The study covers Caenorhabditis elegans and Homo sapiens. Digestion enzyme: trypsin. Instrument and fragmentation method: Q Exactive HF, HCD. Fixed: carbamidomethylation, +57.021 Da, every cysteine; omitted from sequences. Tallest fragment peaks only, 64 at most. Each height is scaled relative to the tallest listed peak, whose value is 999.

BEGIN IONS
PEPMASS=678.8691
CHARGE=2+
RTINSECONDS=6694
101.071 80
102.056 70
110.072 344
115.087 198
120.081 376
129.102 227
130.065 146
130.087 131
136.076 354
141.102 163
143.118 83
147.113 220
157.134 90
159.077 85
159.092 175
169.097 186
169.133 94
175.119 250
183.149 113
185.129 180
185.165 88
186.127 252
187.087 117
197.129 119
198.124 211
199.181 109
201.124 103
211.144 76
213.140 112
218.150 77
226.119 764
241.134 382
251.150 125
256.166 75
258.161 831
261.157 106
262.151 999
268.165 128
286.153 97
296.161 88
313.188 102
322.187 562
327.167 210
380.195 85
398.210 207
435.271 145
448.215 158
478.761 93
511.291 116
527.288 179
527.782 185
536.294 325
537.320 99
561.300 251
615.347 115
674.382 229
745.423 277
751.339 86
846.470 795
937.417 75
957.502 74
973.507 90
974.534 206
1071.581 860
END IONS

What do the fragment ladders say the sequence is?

The neutral mass is 1355.724 Da for the 2+ precursor at m/z 678.8691.

y series, C-terminal residue first, counted from water plus a proton (19.018):
y1 175.119: +156.101 = R
y2 262.151: +87.032 = S
y? 448.215: +186.064 = maybe W, or A + D, or E + G; order not shown
y? 561.300: +113.085 = L/I
y? 674.382: +113.082 = L/I
y? 745.423: +71.041 = A
y? 846.470: +101.047 = T
y? 974.534: +128.064 = Q
y? 1071.581: +97.047 = P
Interval from the last y ion to the full peptide (MH+): 285.15 = maybe E + R, or V + W; order not shown

Together the steps give (285.15 Da)PQTALL(186.064 Da)SR, with each open stretch written as its mass. L = Leu or Ile.

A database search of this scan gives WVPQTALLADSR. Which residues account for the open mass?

- WV: calculated 285.148, observed 285.15
- AD: calculated 186.064, observed 186.064
Calculated mass 1355.720 Da; observed 1355.724 Da.

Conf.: 99%
Ions assigned: 101.071 (imm Q); 157.134 (internal-AL-CO); 159.092 (imm W); 169.133 (internal-VP-CO); 175.119 (y1); 185.129 (internal-AL); 197.129 (internal-VP); 198.124 (internal-PQ-CO); 226.119 (internal-PQ); 258.161 (a2); 262.151 (y2); 286.153 (b2); 327.167 (internal-PQT); 448.215 (y4); 478.761 (y9-H2O²⁺); 511.291 (internal-PQTAL); 527.288 (y10-H2O²⁺); 527.782 (y10-NH3²⁺); 536.294 (y10²⁺); 561.300 (y5); 674.382 (y6); 745.423 (y7); 846.470 (y8); 957.502 (y9-NH3); 974.534 (y9); 1071.581 (y10)